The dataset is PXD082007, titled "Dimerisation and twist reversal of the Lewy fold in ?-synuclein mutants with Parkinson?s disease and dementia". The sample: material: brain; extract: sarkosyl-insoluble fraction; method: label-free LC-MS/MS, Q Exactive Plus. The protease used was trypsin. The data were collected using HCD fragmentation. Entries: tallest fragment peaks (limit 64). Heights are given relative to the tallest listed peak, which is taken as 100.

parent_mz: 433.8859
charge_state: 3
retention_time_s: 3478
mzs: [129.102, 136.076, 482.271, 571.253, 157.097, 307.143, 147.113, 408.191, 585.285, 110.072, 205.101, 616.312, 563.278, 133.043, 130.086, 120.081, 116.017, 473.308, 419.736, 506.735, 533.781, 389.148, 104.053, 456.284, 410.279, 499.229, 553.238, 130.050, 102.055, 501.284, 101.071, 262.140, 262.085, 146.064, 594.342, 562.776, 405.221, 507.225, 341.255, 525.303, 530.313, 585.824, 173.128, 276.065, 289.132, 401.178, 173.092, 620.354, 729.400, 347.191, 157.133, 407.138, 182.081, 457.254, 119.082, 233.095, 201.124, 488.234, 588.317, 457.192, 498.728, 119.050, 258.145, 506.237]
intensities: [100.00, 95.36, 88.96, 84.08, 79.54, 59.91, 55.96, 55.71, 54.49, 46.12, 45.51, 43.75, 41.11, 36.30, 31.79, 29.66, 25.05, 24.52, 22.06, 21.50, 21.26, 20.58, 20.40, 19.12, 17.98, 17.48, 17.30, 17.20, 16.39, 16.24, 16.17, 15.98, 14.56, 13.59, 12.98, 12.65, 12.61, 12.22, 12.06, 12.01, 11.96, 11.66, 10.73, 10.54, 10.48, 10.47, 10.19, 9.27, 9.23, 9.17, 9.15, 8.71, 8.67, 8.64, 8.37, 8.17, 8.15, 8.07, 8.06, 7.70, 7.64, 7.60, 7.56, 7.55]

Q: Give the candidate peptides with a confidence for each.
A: KVIDC(cam)LYTC(cam)K (confidence 99%)

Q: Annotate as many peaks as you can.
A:
129.102	y1-H2O
136.076	imm(Y)
571.253	y4
307.143	y2
147.113	y1
408.191	y3
616.312	b5
133.043	imm(C(cam))
130.086	y1-NH3
389.148	IDC(cam) internal
456.284	b4
553.238	y4-H2O
341.255	b3
289.132	y2-H2O
729.400	b6
588.317	a5

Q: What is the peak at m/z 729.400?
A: At m/z 729.400 the ion is b6, which denotes the first 6 residues (KVIDCL), charge 1+.